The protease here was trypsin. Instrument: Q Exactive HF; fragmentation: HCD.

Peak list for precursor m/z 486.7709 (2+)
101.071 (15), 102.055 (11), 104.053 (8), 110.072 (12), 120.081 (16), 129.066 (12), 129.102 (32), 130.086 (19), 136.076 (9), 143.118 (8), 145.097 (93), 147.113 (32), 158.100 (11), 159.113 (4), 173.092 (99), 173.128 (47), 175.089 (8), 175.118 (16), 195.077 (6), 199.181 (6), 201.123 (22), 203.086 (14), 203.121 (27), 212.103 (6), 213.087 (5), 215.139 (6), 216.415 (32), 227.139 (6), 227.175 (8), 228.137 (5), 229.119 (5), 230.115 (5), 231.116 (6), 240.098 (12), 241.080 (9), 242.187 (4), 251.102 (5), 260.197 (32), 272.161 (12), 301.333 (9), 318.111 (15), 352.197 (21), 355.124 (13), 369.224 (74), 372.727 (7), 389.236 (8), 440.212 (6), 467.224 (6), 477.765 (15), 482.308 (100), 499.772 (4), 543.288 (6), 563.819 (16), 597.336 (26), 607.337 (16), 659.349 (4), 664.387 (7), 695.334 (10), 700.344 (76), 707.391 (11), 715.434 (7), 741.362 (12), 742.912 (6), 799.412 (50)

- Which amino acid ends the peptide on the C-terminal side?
  K (lysine).

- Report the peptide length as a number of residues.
  8 residues.

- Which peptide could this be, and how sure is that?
  1. QENIVELK: secure, 98%

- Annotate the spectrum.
  101.071 [a1] | 102.055 [immonium E] | 129.102 [y1-H2O] | 130.086 [y1-NH3] | 147.113 [y1] | 230.115 [a2] | 240.098 [b2-H2O] | 241.080 [b2-NH3] | 242.187 [y2-H2O] | 260.197 [y2] | 355.124 [b3-NH3] | 389.236 [y3] | 467.224 [b4-H2O] | 477.765 [prec-H2O++] | 695.334 [b6-H2O] | 715.434 [y6]
Apparently also in the isolation window: TAVCDIPPR, 2+, precursor 486.25. Ions: 173.092 [b2] | 175.118 [y1] | 272.161 [b3] | 369.224 [y3] | 482.308 [y4] | 597.336 [y5] | 700.344 [y6] | 799.412 [y7]